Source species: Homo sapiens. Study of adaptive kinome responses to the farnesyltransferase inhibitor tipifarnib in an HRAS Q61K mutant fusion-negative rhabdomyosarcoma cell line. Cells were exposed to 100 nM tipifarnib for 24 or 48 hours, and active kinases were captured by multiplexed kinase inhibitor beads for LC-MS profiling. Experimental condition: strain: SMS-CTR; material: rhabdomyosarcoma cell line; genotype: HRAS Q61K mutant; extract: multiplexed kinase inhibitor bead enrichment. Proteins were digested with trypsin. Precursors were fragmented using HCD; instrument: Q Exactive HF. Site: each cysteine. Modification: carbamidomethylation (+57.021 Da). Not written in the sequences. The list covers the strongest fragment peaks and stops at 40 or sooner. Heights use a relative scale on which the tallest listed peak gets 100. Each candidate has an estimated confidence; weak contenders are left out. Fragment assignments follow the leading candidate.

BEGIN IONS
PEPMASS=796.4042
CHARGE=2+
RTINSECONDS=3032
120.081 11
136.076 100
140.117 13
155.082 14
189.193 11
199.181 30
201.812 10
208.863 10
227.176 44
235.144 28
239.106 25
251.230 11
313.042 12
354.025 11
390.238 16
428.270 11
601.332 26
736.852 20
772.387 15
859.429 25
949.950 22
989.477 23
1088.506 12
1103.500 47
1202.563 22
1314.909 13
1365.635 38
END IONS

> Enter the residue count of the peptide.
14 amino acid residues.

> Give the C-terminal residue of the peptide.
Arginine [R].

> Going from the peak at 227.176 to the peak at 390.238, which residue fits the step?
Spacing 163.062 -> tyrosine (Y), residue mass 163.063.

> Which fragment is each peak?
y5 = 601.332, y7 +GN = 772.387, y8 +S = 859.429, y10 +DE = 1103.500, y11 +V = 1202.563, y12 +Y = 1365.635, b2 +IL = 227.176, b3 +Y = 390.238, a2 = 199.181, immonium Y = 136.076

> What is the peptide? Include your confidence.
ILYVDESGNPESIR
Conf.: confident, 99%

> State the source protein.
Ribosomal protein S6 kinase alpha-3 (RPS6KA3, P51812), residues 545 to 558.

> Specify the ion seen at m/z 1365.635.
m/z 1365.635 is labelled y12, which refers to the last 12 residues (YVDESGNPESIR), charge 1+.

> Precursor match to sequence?
With a calculated m/z of 796.4018, the error comes to +3.1 ppm.